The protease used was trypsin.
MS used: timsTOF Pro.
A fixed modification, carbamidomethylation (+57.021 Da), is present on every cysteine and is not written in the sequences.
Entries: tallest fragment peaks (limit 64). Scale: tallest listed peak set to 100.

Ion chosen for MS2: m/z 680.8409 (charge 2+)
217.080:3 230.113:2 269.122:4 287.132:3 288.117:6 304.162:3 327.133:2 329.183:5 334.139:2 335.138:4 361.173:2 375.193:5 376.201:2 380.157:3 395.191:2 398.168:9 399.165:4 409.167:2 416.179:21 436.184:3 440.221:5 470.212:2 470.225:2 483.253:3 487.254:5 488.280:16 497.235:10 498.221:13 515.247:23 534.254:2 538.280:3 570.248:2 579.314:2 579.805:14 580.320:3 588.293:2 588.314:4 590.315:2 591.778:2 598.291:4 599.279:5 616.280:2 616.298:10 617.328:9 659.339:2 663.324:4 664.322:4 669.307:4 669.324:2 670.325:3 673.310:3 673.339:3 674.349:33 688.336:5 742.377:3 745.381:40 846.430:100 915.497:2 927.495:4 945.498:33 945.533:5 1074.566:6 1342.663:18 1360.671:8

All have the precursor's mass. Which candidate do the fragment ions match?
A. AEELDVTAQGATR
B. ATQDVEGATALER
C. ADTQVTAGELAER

ADTQVTAGELAER, option C. How many b and y ions match? 0 for A, 6 for B and 12 for C.

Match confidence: firm
Assigned peaks: {"y8": 846.430, "y7": 745.381, "y9": 945.498, "y6": 674.349, "b5": 515.247, "b4": 416.179, "y4": 488.280, "b5-NH3": 498.221, "b5-H2O": 497.235, "b6": 616.298, "b4-H2O": 398.168, "y5": 617.328, "p": 1360.671, "b3": 288.117, "TQV internal": 329.183, "y3": 375.193, "a5": 487.254, "y9-H2O": 927.495, "b6-H2O": 598.291, "y2-NH3": 287.132, "y2": 304.162, "DT internal": 217.080, "b7-H2O": 669.324, "TQ internal": 230.113}